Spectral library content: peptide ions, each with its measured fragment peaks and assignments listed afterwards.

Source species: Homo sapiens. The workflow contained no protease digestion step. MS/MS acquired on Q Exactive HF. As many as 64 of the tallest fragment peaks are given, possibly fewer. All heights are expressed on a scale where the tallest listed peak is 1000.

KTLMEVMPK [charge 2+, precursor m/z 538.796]
  81.034 : 55
  84.045 : 182 "immonium E-H2O"
  84.081 : 1000 "immonium K-NH3"
  86.097 : 613 "immonium L/I"
  87.056 : 40
  88.022 : 36
  88.652 : 32
  91.058 : 74
  96.045 : 38
  96.555 : 30
  101.071 : 85
  101.108 : 84 "a1+"
  102.055 : 90 "immonium E"
  104.053 : 79 "immonium M"
  110.072 : 171
  113.071 : 35
  116.071 : 61
  120.081 : 181
  126.055 : 53
  129.066 : 30
  129.102 : 894 "y1-H2O+"
  129.111 : 61
  130.086 : 83 "y1-NH3+"
  131.081 : 32
  133.061 : 39
  136.062 : 35
  136.076 : 156
  140.118 : 49
  143.118 : 79
  147.112 : 150 "y1+"
  149.045 : 73
  157.097 : 38
  159.113 : 69
  167.055 : 192
  169.051 : 39
  173.092 : 35
  173.128 : 66
  183.149 : 78
  187.144 : 49
  189.087 : 42
  201.123 : 39
  210.132 : 33
  223.063 : 35
  226.155 : 85 "y2-H2O+"
  244.165 : 337 "y2+"
  299.060 : 422
  301.058 : 509
  344.974 : 47
  346.971 : 72
  360.156 : 32 "internal MEV"
  361.026 : 112
  375.206 : 54 "y3+"
  405.124 : 39
  416.036 : 58
  417.032 : 177
  603.310 : 43 "b5+"
  702.380 : 55 "b6+"
  847.441 : 38 "y7+"
  948.485 : 57 "y8+"
  1018.448 : 41
How sure: 99%

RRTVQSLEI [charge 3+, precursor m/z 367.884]
  81.070 : 13
  84.045 : 155 "immonium E-H2O"
  84.081 : 73
  86.097 : 1000 "immonium L/I"
  101.071 : 29 "immonium Q"
  102.055 : 165 "immonium E"
  102.092 : 24
  110.072 : 53
  112.087 : 16 "immonium R-NH3"
  115.087 : 16
  120.081 : 142
  123.117 : 28
  129.066 : 19
  129.102 : 80
  130.050 : 32
  130.086 : 25
  132.102 : 284 "y1+"
  136.076 : 37
  140.143 : 23
  147.113 : 20
  149.045 : 22
  167.056 : 78
  173.128 : 24
  197.129 : 99
  202.108 : 21
  207.633 : 14 "b3++"
  223.108 : 22
  237.473 : 31
  243.132 : 52 "y2-H2O+"
  243.170 : 26
  246.134 : 14
  257.167 : 20 "b4++"
  299.062 : 60
  307.198 : 48
  312.685 : 21 "b5-NH3++"
  321.196 : 87 "b5++"
  341.710 : 11
  342.201 : 30
  347.193 : 17
  349.707 : 27
  350.714 : 243
  355.707 : 85 "b6-H2O++"
  356.203 : 42
  364.221 : 20
  364.711 : 322 "b6++"
  388.161 : 15
  392.252 : 30
  398.251 : 19
  398.746 : 14
  406.250 : 16
  407.256 : 322
  412.251 : 16 "b7-H2O++"
  420.763 : 37
  421.254 : 134 "b7++"
  464.791 : 14
  471.777 : 192
  485.280 : 13 "internal RTVQ"
  485.775 : 154 "b8++"
  496.300 : 23 "b4-NH3+"
  624.358 : 13 "b5-NH3+"
  693.383 : 14
  710.406 : 26 "b6-H2O+"
  711.395 : 42 "b6-NH3+"
  728.418 : 17 "b6+"
How sure: 99%

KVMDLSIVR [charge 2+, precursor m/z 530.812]
  74.060 : 73
  84.045 : 93
  84.081 : 912 "immonium K-NH3"
  86.097 : 431 "immonium L/I"
  87.056 : 40
  88.022 : 28
  88.040 : 28 "immonium D"
  101.071 : 32
  101.108 : 99 "a1+"
  102.055 : 74
  102.092 : 28
  104.053 : 62 "immonium M"
  110.071 : 652
  118.086 : 34
  120.081 : 365
  129.102 : 1000
  130.049 : 38
  136.076 : 127
  140.118 : 50
  141.102 : 62
  143.118 : 25
  147.077 : 28
  147.113 : 34
  158.129 : 29
  159.113 : 48
  169.133 : 31
  173.129 : 32
  175.119 : 127 "y1+"
  183.149 : 153
  187.107 : 44
  198.123 : 110
  199.107 : 37
  200.175 : 48 "a2+"
  201.123 : 38
  205.118 : 51
  207.112 : 40
  210.158 : 30 "b2-H2O+"
  211.144 : 46 "b2-NH3+"
  215.121 : 36
  228.171 : 36 "b2+"
  235.107 : 53
  237.134 : 33
  257.160 : 33 "y2-NH3+"
  340.694 : 81
  354.692 : 222
  357.212 : 717
  371.228 : 796
  428.227 : 42
  429.179 : 26
  456.116 : 28
  463.234 : 29
  464.621 : 44
  472.250 : 224
  474.301 : 55 "y4+"
  571.319 : 316
  587.388 : 226 "y5+"
  680.380 : 44
  702.410 : 131 "y6+"
  708.375 : 120
  833.452 : 495 "y7+"
  835.451 : 29
  932.523 : 228 "y8+"
  934.514 : 39
  942.510 : 26
How sure: 99%

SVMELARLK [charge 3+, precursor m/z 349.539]
  74.060 : 28 "y1++"
  81.070 : 44
  84.045 : 18 "immonium E-H2O"
  84.081 : 100 "immonium K-NH3"
  85.076 : 30
  86.097 : 194 "immonium L/I"
  87.056 : 89
  88.022 : 77
  99.092 : 18
  102.055 : 32 "immonium E"
  102.091 : 38
  104.053 : 424 "immonium M"
  114.091 : 115
  120.081 : 37
  123.117 : 238
  129.102 : 65 "y1-H2O+"
  130.086 : 36 "y1-NH3+"
  133.079 : 26
  143.094 : 137
  145.049 : 67
  147.112 : 40 "y1+"
  155.118 : 41
  159.065 : 35
  159.112 : 1000 "a2+"
  162.076 : 28
  170.063 : 30
  184.133 : 46
  187.107 : 77 "b2+"
  188.073 : 107
  193.138 : 39
  202.088 : 19
  202.107 : 363
  203.121 : 28
  215.139 : 19
  216.122 : 151
  233.095 : 205 "internal ME-CO"
  243.146 : 477
  250.153 : 166
  256.154 : 21
  261.089 : 140 "internal ME"
  276.728 : 19
  284.185 : 34
  300.713 : 21 "y5++"
  301.092 : 30
  324.214 : 33
  340.113 : 20
  341.237 : 29
  356.228 : 70 "y6-H2O++"
  365.115 : 106
  365.234 : 23 "y6++"
  402.211 : 68
  416.227 : 92
  416.296 : 21 "y3+"
  430.755 : 36 "y7++"
  445.256 : 39
  459.268 : 26
  472.322 : 61
  487.334 : 141 "y4+"
  583.382 : 31
  600.417 : 303 "y5+"
  601.428 : 88
  711.452 : 39 "y6-H2O+"
  712.446 : 25
  729.459 : 220 "y6+"
How sure: 99%